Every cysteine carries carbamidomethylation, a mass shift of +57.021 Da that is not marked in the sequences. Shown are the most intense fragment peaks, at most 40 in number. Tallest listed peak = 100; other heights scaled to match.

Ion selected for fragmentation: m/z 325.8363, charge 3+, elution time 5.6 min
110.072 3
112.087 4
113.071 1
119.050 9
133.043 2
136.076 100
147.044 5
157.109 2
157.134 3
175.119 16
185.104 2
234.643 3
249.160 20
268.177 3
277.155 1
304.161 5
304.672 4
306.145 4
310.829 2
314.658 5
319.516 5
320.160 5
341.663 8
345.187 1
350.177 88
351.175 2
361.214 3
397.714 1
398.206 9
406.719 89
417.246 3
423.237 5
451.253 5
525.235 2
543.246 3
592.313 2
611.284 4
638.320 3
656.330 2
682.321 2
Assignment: YLACHRR (very high)
Modifications: only the fixed ones
Elemental formula: C41H66N16O10S
Error: +0.2 ppm
Bonds covered: 5 of 6
Stretches of unproven order: H5-R6
Peak labels: H immonium 110.07 | R-17 immonium 112.09 | C(cam) immonium 133.04 | Y immonium 136.08 | y1-18 157.11 | y1 175.12 | y3(2+) 234.64 | a2 249.16 | b2 277.16 | y4-17(2+) 306.15 | y4(2+) 314.66 | p-17(3+) 320.16 | y5-17(2+) 341.66 | y5(2+) 350.18 | y6-17(2+) 398.21 | y6(2+) 406.72 | y3-17 451.25 | int(ACHR) 525.24 | y4-17 611.28 | y5-17 682.32

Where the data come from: Species: Homo sapiens. Sample details: strain: U2OS; material: cells; method: Q Exactive HF; fraction: F6. Ion dissociation was performed by HCD.